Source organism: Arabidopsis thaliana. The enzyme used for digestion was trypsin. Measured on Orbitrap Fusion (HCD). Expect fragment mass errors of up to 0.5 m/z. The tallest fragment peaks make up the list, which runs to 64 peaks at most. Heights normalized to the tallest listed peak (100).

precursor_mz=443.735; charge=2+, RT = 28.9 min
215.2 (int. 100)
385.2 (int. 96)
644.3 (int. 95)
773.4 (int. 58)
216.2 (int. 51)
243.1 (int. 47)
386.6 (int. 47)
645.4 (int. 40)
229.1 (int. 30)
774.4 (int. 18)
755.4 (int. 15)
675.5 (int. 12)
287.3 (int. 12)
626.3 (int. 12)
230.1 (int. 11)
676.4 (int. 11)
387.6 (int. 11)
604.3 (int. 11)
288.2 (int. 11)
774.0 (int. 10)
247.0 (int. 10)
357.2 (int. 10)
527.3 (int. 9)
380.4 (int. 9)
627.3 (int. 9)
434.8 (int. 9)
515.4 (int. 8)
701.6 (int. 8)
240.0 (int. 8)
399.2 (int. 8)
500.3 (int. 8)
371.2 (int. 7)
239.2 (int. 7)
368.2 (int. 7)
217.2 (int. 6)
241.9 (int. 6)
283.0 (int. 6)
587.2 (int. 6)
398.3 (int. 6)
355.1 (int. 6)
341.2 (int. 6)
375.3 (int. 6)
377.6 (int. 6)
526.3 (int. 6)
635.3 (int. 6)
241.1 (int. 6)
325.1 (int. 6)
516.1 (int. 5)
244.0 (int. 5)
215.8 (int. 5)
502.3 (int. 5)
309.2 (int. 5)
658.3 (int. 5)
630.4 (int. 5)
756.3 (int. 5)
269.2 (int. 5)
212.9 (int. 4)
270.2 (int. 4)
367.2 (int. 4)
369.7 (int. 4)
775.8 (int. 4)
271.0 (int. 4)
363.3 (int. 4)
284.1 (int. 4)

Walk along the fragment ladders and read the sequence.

The uncharged mass of the precursor at m/z 443.735 (2+) is 885.455 Da.

y ladder as read from the C-terminus, with water plus a proton (19.018) as the base:
y2 288.2: +269.2 = maybe L/I + R; order not shown
y3 385.2: +97.0 = P
y4 500.3: +115.1 = D
y5 587.2: +86.9 = S
y6 644.3: +57.1 = G
y7 773.4: +129.1 = E
Step from the last y ion to MH+: 113.1 = L/I

b ions, from the N-terminus, starting at a proton (1.007):
b2 243.1: +242.1 = maybe E + L/I, or K/Q + N; order not shown
b ion 502.3: +259.2 = maybe C + R, or K/Q + M; order not shown
Final b -> MH+ less water: 366.2 = an unread stretch

Putting the steps together: LEGSDP[269.2]. This is not a full sequence. Mass does not tell L from I, so L stands for either.

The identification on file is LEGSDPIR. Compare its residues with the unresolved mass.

- IR: calculated 269.185, observed 269.2
Total: 885.456 Da calculated, 885.455 Da from the precursor.

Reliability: 99%
Peaks accounted for:
ion	m/z
a2	215.2
b2	243.1
y2	288.2
y3-H2O	367.2
y3-NH3	368.2
y3	385.2
parent-H2O++	434.8
y4	500.3
b5	502.3
y5	587.2
y6-H2O	626.3
y6	644.3
y6 13C	645.4
y7-H2O	755.4
y7	773.4